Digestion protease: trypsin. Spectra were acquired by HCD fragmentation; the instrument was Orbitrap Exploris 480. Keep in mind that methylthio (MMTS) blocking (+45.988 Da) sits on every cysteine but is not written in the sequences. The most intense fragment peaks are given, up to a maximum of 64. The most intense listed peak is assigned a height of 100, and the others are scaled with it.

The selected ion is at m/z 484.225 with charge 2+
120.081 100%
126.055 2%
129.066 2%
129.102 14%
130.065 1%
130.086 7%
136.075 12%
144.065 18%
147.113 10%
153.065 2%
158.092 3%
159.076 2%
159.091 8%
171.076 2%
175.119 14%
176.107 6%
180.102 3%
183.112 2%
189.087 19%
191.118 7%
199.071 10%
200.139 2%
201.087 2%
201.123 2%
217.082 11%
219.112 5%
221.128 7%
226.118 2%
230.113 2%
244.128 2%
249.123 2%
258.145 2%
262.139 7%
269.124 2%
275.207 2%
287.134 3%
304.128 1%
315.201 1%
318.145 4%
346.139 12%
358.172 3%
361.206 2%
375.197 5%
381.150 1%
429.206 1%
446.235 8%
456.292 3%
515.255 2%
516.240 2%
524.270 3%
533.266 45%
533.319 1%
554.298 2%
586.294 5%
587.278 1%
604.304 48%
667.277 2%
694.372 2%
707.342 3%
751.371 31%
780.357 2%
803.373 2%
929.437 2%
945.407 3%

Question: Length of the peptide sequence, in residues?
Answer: 9 residues long.

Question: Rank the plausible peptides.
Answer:
1) DTFASAAER | 0.99

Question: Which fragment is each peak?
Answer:
- immonium F, 120.081
- y1-NH3, 158.092
- internal-AS, 159.076
- y1, 175.119
- a2, 189.087
- internal-FA-CO, 191.118
- b2-H2O, 199.071
- internal-AE, 201.087
- b2, 217.082
- internal-FA, 219.112
- internal-TF-CO, 221.128
- internal-ASA, 230.113
- internal-TF, 249.123
- y2-NH3, 287.134
- b3-H2O, 346.139
- y3-NH3, 358.172
- y3, 375.197
- y4-NH3, 429.206
- y4, 446.235
- y5-H2O, 515.255
- y5-NH3, 516.240
- y5, 533.266
- y6-H2O, 586.294
- y6-NH3, 587.278
- y6, 604.304
- y7, 751.371

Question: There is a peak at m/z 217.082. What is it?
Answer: For m/z 217.082, the assignment is b2: the first 2 residues (DT), charge 1+.

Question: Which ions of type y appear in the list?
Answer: y1, y3, y4, y5, y6 and y7.